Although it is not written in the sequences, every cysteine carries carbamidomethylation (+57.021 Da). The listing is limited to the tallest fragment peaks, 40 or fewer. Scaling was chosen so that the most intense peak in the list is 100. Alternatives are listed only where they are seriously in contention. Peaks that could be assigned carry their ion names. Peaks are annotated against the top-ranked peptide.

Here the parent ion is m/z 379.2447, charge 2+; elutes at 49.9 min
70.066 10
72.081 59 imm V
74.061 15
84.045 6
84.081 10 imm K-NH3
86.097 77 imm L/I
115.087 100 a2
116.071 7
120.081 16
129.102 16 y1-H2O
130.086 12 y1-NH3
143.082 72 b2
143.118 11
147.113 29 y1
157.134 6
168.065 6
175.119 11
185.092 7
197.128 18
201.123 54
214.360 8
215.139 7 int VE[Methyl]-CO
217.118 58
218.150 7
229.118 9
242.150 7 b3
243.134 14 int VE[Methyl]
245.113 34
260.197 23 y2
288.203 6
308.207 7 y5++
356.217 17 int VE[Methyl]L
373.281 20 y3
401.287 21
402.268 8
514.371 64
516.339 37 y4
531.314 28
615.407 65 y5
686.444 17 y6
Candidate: AAVE[Methyl]LLK, 75%; alternatively AAVE[Methyl]ILK, 15%
The I/L forms fit the peaks equally well.
Observed mass: 756.475 Da

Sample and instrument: Species sampled: Cryptococcus neoformans VNI. Sample details: strain: clinical isolate 2807 (VNI); material: cytoplasmic protein extract of yeast cells; medium: minimal medium. The enzyme used for digestion was trypsin. For these measurements the instrument was Q Exactive HF.